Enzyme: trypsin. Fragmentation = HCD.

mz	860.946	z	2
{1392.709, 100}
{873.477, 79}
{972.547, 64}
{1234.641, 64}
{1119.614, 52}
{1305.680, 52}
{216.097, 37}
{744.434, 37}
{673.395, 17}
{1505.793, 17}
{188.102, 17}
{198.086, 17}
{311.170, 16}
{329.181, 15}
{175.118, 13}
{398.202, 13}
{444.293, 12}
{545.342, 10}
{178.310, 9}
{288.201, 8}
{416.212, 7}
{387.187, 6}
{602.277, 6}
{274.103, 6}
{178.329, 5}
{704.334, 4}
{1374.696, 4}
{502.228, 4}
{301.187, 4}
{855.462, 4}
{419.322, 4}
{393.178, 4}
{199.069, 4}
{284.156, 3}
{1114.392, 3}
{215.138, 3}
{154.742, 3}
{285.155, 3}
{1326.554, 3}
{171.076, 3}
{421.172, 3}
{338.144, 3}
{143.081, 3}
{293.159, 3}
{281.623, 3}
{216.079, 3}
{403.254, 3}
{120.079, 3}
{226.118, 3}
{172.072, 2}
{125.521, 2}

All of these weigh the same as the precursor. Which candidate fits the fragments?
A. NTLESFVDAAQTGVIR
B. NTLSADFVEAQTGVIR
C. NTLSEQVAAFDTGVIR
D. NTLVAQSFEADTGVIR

Choose B, NTLSADFVEAQTGVIR.

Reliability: 99%
Matched peaks: 120.08 imm F; 175.12 y(1); 188.10 a(2); 198.09 b(2)-18; 199.07 b(2)-17; 215.14 internal-TL; 216.10 b(2); 274.10 internal-SAD; 288.20 y(2); 301.19 a(3); 311.17 b(3)-18; 329.18 b(3); 387.19 internal-LSAD; 398.20 b(4)-18; 416.21 b(4); 421.17 internal-SADF; 444.29 y(4); 545.34 y(5); 602.28 b(6); 673.40 y(6); 744.43 y(7); 855.46 y(8)-18; 873.48 y(8); 972.55 y(9); 1119.61 y(10); 1234.64 y(11); 1305.68 y(12); 1374.70 y(13)-18; 1392.71 y(13); 1505.79 y(14)